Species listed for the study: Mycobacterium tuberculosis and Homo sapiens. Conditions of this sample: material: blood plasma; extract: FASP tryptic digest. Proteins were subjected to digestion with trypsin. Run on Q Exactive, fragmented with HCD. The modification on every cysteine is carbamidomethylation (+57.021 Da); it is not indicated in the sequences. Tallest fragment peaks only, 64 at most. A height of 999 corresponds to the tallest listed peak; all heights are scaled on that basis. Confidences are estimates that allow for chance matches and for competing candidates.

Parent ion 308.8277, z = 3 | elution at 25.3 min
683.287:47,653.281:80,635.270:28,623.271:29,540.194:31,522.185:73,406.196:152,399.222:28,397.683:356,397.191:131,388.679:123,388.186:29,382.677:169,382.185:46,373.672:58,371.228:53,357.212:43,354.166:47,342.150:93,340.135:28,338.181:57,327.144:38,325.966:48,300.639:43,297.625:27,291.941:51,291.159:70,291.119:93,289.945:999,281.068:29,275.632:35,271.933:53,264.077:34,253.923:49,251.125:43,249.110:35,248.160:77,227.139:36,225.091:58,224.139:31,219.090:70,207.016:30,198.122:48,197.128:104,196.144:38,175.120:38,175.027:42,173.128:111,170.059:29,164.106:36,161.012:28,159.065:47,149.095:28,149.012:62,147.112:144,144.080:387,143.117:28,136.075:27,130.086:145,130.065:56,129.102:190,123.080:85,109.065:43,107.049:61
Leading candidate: no reliable match